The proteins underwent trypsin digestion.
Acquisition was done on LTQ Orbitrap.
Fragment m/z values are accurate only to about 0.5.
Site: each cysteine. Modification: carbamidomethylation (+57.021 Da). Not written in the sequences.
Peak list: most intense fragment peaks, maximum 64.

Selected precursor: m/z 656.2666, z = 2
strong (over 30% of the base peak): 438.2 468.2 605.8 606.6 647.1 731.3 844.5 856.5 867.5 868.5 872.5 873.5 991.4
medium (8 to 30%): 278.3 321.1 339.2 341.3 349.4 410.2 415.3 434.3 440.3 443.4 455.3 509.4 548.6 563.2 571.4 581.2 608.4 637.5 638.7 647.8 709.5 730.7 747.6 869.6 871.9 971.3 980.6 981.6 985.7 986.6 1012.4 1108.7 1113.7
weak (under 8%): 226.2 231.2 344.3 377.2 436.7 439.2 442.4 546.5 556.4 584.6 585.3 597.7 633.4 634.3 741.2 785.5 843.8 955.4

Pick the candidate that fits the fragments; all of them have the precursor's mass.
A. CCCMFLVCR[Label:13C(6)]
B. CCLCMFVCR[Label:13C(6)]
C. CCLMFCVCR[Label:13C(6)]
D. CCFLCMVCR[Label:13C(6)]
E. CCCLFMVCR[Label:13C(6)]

The answer is D.

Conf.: 0.99
Matched peaks:
321.1  b2
341.3  y2
440.3  y3
468.2  b3
563.2  b4-H2O
571.4  y4
581.2  b4
647.1  precursor-H2O 2+
731.3  y5
741.2  b5
844.5  y6
872.5  b6
873.5  b6 13C
971.3  b7
991.4  y7